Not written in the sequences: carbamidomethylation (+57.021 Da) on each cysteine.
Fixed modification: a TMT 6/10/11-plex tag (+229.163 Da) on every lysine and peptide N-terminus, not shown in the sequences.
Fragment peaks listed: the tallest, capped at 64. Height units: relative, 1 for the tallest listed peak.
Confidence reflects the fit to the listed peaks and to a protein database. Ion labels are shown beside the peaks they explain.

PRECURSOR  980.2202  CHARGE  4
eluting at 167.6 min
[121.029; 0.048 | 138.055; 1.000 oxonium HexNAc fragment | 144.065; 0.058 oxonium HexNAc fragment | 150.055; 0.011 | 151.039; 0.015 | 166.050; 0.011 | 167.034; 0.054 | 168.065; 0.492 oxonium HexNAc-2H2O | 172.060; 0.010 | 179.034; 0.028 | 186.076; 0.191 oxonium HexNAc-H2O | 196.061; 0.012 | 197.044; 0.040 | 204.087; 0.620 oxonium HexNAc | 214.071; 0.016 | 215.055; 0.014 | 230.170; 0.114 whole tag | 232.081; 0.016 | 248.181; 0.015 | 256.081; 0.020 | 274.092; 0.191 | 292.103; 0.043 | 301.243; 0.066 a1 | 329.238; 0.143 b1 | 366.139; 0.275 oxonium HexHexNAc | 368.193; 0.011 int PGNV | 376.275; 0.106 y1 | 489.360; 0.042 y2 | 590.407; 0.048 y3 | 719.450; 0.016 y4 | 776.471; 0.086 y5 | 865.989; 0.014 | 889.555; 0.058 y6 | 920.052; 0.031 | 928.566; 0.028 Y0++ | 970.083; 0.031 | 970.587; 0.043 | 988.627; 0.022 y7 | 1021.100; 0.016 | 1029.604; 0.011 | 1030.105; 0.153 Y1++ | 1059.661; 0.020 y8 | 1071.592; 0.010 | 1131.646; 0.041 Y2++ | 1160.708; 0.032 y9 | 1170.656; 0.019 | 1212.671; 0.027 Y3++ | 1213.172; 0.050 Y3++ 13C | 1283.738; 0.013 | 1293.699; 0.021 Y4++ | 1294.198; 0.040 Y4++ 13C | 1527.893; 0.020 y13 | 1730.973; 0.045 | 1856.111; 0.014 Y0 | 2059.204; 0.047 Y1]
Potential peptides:
#1 VPGNVTAVLGETLK carrying about 2061 Da of N-glycan of unsettled composition, taking the precursor as the M+1 isotope peak [fairly confident, 90%]
Measured neutral mass: 3916.852 Da

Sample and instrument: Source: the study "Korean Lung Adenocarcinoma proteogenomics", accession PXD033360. The biological source of the sample is Homo sapiens. Sample details: material: lung tissue; clinical group: never-smoker lung adenocarcinoma without EGFR or ALK alteration; extract: tryptic peptides, high-pH reversed-phase fraction, global proteome; fraction: 1. Protein digestion was performed with trypsin. The instrument in this experiment was Q Exactive; ions were fragmented by HCD.